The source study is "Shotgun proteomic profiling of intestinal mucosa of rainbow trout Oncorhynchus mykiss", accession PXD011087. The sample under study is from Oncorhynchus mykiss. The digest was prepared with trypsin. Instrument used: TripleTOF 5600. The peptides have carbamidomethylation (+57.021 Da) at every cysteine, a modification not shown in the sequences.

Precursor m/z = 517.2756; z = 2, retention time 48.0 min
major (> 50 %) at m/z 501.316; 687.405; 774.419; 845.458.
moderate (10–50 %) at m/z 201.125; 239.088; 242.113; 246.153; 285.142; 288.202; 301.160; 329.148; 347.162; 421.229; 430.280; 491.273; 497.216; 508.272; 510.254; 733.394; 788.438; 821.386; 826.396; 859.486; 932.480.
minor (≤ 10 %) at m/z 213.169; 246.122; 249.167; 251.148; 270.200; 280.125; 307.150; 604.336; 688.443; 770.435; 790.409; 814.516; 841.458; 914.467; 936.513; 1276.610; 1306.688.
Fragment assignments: 246.15 y2, 430.28 y4, 501.32 y5, 687.41 y6, 774.42 y7, 845.46 y8, 932.48 y9, 347.16 b4, 914.47 y9-H2O, 242.11 b3-H2O, 329.15 b4-H2O, 508.27 parent-H2O^2+
Likeliest peptide: TSASWAALAR (very likely, 95%)
Formula: C45H72N14O14; Monoisotopic mass: 1032.5352 Da; Precursor mass error: +1.4 ppm; Bond coverage: 7 of 9; Precursor neutral mass: 1032.537 Da; Order not shown by the fragments: A7-L8, A9-R10